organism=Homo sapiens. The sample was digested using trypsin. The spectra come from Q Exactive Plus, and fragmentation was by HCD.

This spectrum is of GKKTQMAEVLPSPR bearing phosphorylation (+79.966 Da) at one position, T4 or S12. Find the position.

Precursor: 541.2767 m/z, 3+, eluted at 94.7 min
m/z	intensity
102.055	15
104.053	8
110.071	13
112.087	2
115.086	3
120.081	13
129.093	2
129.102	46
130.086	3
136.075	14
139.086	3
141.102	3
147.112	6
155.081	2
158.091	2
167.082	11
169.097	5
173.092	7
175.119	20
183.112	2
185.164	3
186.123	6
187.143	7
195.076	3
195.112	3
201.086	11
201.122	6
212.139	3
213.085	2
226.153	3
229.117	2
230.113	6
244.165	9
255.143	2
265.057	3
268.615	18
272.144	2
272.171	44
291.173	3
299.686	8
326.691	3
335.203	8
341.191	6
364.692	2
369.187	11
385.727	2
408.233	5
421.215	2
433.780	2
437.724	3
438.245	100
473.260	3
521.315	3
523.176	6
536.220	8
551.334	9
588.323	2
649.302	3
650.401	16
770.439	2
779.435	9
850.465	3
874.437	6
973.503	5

GKKTQMAEVLPS[+79.9663]PR, with S12 as the site. Looking at y4^2 at 268.615, y4 at 536.220 and b8 at 874.437, the match is with S12, not with T4.

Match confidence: 0.99
Fragment ions: y1 (175.119); y2 (272.171); y4 (536.220); y4^2 (268.615); y5 (649.302); b2 (186.123); b8 (874.437); b8^2 (437.724); b9 (973.503); y1-NH3 (158.091); y2-NH3 (255.143); y3-H3PO4 (341.191); y4-H3PO4 (438.245); y5-H3PO4 (551.334); y6-H3PO4 (650.401); y7-H3PO4 (779.435); y8-H3PO4 (850.465); b2-NH3 (169.097); b7-NH3^2 (364.692); int(AE-CO) (173.092); int(AE) (201.086); int(EV-CO) (201.122); int(EV) (229.117); int(TQ) (230.113); int(PS[+79.9663]) (265.057); Imm-E (102.055); Imm-M (104.053); Imm-R-NH3 (112.087)